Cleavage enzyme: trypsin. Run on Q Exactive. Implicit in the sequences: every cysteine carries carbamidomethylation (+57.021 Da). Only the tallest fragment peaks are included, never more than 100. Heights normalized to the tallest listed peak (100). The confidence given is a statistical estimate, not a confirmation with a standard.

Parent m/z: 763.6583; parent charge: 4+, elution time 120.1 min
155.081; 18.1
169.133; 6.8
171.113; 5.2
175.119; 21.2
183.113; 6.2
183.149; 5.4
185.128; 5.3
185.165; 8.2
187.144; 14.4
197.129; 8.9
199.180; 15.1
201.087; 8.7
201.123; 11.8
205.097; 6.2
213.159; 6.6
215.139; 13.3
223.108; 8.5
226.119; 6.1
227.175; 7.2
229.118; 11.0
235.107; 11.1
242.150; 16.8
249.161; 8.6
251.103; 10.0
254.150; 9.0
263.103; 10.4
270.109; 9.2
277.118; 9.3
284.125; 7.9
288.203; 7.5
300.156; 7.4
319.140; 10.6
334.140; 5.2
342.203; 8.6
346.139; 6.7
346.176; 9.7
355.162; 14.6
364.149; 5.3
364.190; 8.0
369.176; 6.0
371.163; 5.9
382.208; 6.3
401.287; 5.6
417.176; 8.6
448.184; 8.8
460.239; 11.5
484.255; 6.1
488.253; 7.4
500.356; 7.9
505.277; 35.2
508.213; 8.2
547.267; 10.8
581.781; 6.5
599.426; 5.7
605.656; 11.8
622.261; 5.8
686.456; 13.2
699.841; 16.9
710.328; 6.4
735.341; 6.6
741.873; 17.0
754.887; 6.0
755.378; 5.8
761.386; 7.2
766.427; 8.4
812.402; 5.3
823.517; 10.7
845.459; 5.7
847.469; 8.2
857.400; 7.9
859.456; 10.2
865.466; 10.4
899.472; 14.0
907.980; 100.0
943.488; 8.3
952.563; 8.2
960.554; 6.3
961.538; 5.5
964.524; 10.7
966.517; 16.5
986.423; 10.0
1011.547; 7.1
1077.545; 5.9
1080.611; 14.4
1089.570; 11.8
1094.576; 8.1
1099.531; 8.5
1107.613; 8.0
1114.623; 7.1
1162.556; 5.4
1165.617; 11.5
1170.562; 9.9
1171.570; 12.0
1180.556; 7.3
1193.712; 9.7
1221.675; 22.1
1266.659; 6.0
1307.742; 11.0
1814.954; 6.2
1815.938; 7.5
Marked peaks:
  175.119 y1
  288.203 y2
  401.287 y3
  500.356 y4
  599.426 y5
  686.456 y6
  823.517 y7
  952.563 y8
  1080.611 y9
  1193.712 y10
  1307.742 y11
  766.427 y13++
  859.456 y15++
  1814.954 y16
  907.980 y16++
  605.656 y16+++
  964.524 y17++
  1089.570 y19++
  215.139 b2
  761.386 b7
  899.472 y16-NH3++
  197.129 b2-H2O
  369.176 b4-NH3
  943.488 b9-H2O
  187.144 a2
  284.125 int PGE
  319.140 int NGF
  334.140 int GFE
  342.203 int EVI
  346.176 int ISY-H2O
  364.190 int ISY
  448.184 int NGFE
  508.213 int PGESH
  622.261 int PGESHN
Candidate: LTNGFEVISYIPGESHNLQEHSVVLIR - 0.99
PTMs: none; Error: +7.1 ppm; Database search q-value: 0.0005; Residues the ladder does not order: L1-T2, N3-V7, S9-Y10, G13-E14, S15-H16